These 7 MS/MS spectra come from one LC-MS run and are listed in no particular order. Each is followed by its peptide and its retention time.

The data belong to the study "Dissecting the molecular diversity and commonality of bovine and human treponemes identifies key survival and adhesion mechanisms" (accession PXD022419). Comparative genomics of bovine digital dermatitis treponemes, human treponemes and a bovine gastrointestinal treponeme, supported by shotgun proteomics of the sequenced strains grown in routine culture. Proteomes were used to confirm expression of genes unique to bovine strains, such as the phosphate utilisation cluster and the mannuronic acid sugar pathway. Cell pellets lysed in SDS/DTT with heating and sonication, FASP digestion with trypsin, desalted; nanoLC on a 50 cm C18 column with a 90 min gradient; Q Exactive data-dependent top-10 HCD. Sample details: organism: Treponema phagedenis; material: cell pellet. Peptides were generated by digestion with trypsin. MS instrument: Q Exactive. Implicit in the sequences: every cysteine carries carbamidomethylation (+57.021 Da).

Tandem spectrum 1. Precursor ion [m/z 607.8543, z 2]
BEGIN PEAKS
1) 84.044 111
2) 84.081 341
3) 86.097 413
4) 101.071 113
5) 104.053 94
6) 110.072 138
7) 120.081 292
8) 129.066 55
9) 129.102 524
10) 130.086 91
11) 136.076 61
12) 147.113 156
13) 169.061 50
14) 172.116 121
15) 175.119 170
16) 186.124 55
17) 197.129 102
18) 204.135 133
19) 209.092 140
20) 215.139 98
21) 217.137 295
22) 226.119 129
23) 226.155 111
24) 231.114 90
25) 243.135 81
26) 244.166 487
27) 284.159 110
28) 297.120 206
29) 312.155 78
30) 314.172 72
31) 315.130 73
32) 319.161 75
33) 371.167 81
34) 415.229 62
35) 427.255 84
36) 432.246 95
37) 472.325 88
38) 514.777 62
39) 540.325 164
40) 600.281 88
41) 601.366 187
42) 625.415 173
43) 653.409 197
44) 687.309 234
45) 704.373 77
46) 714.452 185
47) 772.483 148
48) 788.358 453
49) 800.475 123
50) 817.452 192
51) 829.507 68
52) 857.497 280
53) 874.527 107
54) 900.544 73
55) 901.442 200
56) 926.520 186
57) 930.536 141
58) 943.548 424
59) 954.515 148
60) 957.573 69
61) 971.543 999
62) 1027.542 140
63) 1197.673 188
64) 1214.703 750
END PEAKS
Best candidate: RLGVNIFGNPK (secure)
Marked peaks: imm K-NH3 (84.081), imm L/I (86.097), imm F (120.081), y_1-H2O (129.102), y_1-NH3 (130.086), y_1 (147.113), y_2-H2O (226.155), y_2 (244.166), y_4 (415.229), b_5 (540.325), a_6 (625.415), b_6 (653.409), a_7 (772.483), b_7 (800.475), a_8 (829.507), b_8 (857.497), a_9 (943.548), b_9-NH3 (954.515), b_9 (971.543), precursor (1214.703)
Likely co-fragmented peptide: EGQITSFYDR, 2+, precursor 608.29. Ions: y_1 (175.119), b_3 (315.130), y_4 (600.281), y_5 (687.309), y_6 (788.358), y_7 (901.442)
Recorded at 42.2 min

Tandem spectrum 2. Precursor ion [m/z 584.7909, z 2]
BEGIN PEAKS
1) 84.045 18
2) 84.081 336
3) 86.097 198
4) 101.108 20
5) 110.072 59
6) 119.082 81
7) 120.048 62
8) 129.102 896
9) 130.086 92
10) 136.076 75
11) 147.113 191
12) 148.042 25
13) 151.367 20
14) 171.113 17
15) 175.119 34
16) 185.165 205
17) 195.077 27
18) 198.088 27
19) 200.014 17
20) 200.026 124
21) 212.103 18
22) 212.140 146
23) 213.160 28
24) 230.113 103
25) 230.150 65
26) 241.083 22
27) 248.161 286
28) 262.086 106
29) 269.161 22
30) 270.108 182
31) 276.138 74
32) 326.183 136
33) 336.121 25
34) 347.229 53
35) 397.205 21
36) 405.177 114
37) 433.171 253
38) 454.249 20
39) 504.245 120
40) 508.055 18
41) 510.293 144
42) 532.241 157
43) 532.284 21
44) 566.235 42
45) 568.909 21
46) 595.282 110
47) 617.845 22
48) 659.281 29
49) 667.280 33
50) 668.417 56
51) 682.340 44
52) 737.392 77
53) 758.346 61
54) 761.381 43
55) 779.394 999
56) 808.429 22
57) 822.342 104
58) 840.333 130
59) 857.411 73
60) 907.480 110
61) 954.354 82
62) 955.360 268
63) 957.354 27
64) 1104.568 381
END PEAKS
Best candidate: GGM(ox)KPGDYVTK (probable)
Marked peaks: imm K-NH3 (84.081), imm K (101.108), y_1-H2O (129.102), y_1-NH3 (130.086), imm Y (136.076), y_1 (147.113), b_3-CH4SO (198.088), y_2-H2O (230.150), y_2 (248.161), b_3 (262.086), int. PGD (270.108), b_4-CH4SO (326.183), int. GDY (336.121), y_3 (347.229), int. PGDY (433.171), y_8^2 (454.249), y_4 (510.293), int. PGDYV (532.241), b_7-CH4SO (595.282), b_7 (659.281), y_6 (682.340), b_8-CH4SO (758.346), y_7-H2O (761.381), y_7 (779.394), b_8 (822.342), b_9-CH4SO (857.411), y_8 (907.480)
Recorded at 19.9 min

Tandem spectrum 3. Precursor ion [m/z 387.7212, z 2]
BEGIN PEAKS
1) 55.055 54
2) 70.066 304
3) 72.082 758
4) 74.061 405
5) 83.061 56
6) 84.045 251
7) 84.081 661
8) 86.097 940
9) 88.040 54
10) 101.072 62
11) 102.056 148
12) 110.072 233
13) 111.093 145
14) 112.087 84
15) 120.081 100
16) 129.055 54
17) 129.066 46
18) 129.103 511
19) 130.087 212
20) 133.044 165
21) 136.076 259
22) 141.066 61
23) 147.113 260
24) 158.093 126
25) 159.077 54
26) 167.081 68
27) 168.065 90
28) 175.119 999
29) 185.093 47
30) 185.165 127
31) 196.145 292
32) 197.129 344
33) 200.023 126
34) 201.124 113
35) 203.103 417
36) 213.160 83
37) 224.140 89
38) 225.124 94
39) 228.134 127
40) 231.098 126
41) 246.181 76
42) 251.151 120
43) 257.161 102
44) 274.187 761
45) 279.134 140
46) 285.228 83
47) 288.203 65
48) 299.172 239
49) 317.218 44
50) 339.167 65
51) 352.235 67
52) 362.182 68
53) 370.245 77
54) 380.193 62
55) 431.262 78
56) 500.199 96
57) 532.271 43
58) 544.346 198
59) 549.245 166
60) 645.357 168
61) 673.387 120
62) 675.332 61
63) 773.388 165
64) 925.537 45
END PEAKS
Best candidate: TELNAVK (secure)
Marked peaks: imm V (72.082), a_1 (74.061), imm E-H2O (84.045), imm K-NH3 (84.081), imm L/I (86.097), imm E (102.056), y_1-H2O (129.103), y_1-NH3 (130.087), y_1 (147.113), a_2 (203.103), b_2 (231.098), y_2 (246.181), int. LNA (299.172), y_3 (317.218), y_4 (431.262), y_5 (544.346), y_6 (673.387)
Recorded at 21.4 min

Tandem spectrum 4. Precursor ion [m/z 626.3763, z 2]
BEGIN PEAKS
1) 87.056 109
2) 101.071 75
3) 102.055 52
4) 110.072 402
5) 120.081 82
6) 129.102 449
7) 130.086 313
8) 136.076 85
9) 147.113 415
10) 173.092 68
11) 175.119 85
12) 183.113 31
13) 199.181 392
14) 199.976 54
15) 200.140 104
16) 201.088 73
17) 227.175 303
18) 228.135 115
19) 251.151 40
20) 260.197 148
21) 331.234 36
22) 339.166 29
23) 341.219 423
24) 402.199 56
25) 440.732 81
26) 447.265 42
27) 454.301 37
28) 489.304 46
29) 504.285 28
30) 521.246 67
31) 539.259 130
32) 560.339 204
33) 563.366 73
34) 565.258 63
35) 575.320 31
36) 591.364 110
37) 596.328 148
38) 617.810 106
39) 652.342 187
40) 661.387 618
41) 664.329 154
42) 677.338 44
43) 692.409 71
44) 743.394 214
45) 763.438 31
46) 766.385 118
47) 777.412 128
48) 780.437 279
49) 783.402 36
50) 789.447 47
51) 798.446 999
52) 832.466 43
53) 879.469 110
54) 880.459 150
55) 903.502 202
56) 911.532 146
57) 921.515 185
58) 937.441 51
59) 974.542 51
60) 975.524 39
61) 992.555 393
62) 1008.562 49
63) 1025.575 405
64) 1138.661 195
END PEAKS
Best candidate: LLNLHTASAALK (secure)
Marked peaks: imm N (87.056), imm H (110.072), y_1-H2O (129.102), y_1-NH3 (130.086), y_1 (147.113), int. TA (173.092), a_2 (199.181), int. LN-CO (200.140), b_2 (227.175), int. LN (228.135), int. LH (251.151), y_2 (260.197), y_3 (331.234), b_3 (341.219), y_9-H2O^2 (447.265), b_4 (454.301), y_5 (489.304), y_10-H2O^2 (504.285), y_6 (560.339), a_5 (563.366), b_5 (591.364), y_7 (661.387), b_6 (692.409), y_8-H2O (780.437), y_8 (798.446), b_8-H2O (832.466), b_9-H2O (903.502), y_9 (911.532), b_9 (921.515), b_10-H2O (974.542), b_10-NH3 (975.524), b_10 (992.555), y_10 (1025.575), y_11 (1138.661)
Likely co-fragmented peptide: AELCIVSDTSR, 2+, precursor 625.81. Ions: y_1 (175.119), b_2 (201.088), y_5 (565.258), y_6 (664.329), y_7 (777.412), y_8 (937.441)
Recorded at 40.0 min

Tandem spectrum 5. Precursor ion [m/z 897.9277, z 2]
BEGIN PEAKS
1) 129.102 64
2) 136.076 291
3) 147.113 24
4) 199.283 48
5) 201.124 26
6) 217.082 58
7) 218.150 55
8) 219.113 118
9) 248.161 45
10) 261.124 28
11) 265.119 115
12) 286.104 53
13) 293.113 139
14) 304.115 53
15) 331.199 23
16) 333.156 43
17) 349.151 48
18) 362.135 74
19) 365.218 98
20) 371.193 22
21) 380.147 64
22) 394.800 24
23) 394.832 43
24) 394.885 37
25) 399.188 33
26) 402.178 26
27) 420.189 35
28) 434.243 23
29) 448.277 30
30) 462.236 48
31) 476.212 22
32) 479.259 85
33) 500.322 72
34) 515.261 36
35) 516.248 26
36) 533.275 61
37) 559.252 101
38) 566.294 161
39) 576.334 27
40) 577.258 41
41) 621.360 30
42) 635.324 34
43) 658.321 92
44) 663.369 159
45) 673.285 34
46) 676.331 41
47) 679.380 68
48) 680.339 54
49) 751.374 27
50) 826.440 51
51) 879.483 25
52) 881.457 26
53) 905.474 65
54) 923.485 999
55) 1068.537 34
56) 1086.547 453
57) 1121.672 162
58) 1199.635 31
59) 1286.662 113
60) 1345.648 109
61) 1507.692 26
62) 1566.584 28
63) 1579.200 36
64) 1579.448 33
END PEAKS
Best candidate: YESESLYPYSQTVTK (secure)
Marked peaks: y_1-H2O (129.102), imm Y (136.076), y_1 (147.113), int. SL (201.124), int. ES (217.082), y_2 (248.161), int. YP (261.124), a_2 (265.119), int. SES-H2O (286.104), b_2 (293.113), int. SES (304.115), b_3-H2O (362.135), b_3 (380.147), y_4 (448.277), int. PYSQ (476.212), y_5 (576.334), int. PYSQT (577.258), y_11-NH3^2 (635.324), y_6 (663.369), int. PYSQTV (676.331), y_8-H2O (905.474), y_8 (923.485), y_9-H2O (1068.537), y_9 (1086.547), y_10 (1199.635), y_11 (1286.662)
Recorded at 45.9 min

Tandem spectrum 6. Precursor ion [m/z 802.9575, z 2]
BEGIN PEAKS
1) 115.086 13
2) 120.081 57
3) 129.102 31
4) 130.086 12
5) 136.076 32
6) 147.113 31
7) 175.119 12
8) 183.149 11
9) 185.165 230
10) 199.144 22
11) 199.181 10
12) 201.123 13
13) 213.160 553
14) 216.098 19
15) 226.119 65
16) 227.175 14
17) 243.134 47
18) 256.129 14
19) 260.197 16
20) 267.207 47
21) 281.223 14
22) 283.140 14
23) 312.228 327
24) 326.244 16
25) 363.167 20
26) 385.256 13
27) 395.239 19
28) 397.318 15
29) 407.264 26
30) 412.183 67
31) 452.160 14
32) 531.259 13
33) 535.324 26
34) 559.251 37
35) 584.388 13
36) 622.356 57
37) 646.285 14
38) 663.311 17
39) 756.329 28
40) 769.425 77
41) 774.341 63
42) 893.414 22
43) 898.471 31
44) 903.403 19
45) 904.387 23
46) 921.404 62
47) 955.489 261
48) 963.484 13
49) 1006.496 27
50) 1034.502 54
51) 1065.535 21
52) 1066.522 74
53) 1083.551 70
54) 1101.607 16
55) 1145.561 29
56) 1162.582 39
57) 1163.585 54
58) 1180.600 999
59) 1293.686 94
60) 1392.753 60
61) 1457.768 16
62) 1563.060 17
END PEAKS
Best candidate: IVVLPQGEFSQFLK (secure)
Marked peaks: imm F (120.081), y_1-H2O (129.102), y_1-NH3 (130.086), y_1 (147.113), a_2 (185.165), int. VV (199.144), b_2 (213.160), int. SQ (216.098), int. PQ (226.119), y_2 (260.197), int. PQG (283.140), b_3 (312.228), int. FSQ (363.167), y_3 (407.264), int. PQGE (412.183), y_4 (535.324), int. PQGEF (559.251), y_5 (622.356), int. PQGEFS (646.285), y_6 (769.425), y_7 (898.471), y_8 (955.489), y_9-H2O (1065.535), y_9-NH3 (1066.522), y_9 (1083.551), y_10-H2O (1162.582), y_10-H2O isotope (1163.585), y_10 (1180.600), y_11 (1293.686), y_12 (1392.753)
Recorded at 69.2 min

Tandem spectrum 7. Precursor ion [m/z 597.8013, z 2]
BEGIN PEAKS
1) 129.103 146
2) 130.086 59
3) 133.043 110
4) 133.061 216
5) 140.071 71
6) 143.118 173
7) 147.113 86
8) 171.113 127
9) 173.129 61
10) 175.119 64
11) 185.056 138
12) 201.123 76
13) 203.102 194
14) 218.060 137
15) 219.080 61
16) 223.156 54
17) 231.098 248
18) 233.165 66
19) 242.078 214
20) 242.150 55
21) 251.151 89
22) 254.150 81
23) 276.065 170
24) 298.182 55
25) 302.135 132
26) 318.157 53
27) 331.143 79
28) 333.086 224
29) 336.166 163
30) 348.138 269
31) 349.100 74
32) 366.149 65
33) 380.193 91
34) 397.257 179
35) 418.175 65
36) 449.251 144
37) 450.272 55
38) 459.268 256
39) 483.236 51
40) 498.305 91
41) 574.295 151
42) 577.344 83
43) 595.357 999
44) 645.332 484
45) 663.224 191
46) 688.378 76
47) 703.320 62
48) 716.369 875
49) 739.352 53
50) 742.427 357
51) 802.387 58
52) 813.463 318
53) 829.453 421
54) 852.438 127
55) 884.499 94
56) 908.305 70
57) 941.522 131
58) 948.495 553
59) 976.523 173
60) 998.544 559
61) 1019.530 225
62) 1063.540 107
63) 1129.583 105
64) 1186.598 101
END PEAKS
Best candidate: MSFLAADVNAR (secure)
Marked peaks: y_1 (175.119), b_2 (219.080), b_3-H2O (348.138), b_3 (366.149), y_4 (459.268), y_5 (574.295), y_6 (645.332), y_7 (716.369), y_8 (829.453), y_9 (976.523)
Likely co-fragmented peptide: DCGICGMGGAAFPTHIK, 3+, precursor 597.94. Ions: y_1 (147.113), b_2 (276.065), b_3 (333.086), y_3 (397.257), y_4 (498.305), y_5 (595.357), b_6 (663.224), y_6 (742.427), y_7 (813.463), y_8 (884.499), b_9 (908.305), y_9 (941.522), y_10 (998.544), y_11 (1129.583), y_12 (1186.598)
Recorded at 49.2 min